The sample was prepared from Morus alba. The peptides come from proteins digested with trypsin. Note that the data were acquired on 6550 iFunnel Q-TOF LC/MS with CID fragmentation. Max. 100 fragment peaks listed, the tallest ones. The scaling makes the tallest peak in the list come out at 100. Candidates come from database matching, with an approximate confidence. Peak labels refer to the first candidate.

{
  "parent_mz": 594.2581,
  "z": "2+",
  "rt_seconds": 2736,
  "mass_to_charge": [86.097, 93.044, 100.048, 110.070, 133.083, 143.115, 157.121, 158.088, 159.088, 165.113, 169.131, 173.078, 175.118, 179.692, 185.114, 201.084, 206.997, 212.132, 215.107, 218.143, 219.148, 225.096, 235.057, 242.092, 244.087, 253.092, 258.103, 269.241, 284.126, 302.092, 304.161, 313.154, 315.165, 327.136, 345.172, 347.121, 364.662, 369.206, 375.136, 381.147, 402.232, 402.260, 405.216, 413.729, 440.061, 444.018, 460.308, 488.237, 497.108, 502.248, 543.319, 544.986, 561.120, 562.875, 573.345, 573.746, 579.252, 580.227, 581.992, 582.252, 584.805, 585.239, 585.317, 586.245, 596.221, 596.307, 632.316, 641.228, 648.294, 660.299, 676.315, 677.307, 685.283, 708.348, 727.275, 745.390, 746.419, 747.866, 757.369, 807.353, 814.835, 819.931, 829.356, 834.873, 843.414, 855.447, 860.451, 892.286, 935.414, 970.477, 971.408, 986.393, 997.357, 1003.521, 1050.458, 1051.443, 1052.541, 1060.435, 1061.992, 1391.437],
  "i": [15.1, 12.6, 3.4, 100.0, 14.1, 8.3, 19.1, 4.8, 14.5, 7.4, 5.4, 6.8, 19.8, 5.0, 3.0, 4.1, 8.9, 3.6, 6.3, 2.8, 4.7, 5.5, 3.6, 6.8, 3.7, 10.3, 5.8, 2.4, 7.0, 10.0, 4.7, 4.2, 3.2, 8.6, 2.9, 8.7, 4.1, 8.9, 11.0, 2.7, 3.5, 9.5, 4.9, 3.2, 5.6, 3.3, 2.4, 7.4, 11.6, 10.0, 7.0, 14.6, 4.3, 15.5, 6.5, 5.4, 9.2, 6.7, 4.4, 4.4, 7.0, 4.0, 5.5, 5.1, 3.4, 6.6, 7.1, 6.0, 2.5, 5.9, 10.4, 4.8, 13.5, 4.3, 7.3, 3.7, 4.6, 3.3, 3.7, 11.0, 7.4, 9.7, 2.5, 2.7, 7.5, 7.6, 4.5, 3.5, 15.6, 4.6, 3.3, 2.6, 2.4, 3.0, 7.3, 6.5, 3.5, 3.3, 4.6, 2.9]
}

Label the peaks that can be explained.
imm(H) 110.070, y1 175.118, y6 935.414, imm(W) 159.088, y5 807.353, y4 676.315, b2 253.092, b5 641.228, a2 225.096, y1-NH3 158.088, p-H2O 2+ 585.239, b3 381.147

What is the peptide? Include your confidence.
HDQMEWWR
Estimated confidence: 99%
Other contenders: n/a

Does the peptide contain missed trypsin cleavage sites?
None.

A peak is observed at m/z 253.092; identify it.
For m/z 253.092, the assignment is b2: the first 2 residues (HD), charge 1+.